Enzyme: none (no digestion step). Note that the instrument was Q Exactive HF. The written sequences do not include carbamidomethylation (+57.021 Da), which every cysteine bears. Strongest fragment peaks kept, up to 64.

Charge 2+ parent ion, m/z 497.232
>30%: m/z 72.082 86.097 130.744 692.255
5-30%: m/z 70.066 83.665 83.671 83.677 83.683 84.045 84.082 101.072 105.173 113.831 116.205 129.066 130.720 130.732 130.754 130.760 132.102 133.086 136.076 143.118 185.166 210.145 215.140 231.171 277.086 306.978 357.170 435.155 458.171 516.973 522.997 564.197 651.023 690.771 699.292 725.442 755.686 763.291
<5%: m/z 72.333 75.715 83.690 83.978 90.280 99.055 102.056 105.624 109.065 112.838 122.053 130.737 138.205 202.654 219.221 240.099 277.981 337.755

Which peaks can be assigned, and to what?
* 132.102 = y1
* 231.171 = y2
* 277.086 = b2
* 435.155 = b4
* 564.197 = b5
* 692.255 = b6
* 763.291 = b7
* 699.292 = b7-CH4SO
* 72.082 = V immonium
* 84.045 = E-H2O immonium
* 86.097 = L/I immonium
* 101.072 = Q immonium
* 102.056 = E immonium

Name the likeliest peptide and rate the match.
M(+15.99)ESAEQAVL, probability 99%

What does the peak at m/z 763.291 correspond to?
m/z 763.291 is identified as b7, representing the first 7 residues (MESAEQA), charge 1+.

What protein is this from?
Drebrin (DBN1, Q16643), residues 424 to 432.

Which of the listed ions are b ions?
b2, b4, b5, b6 and b7.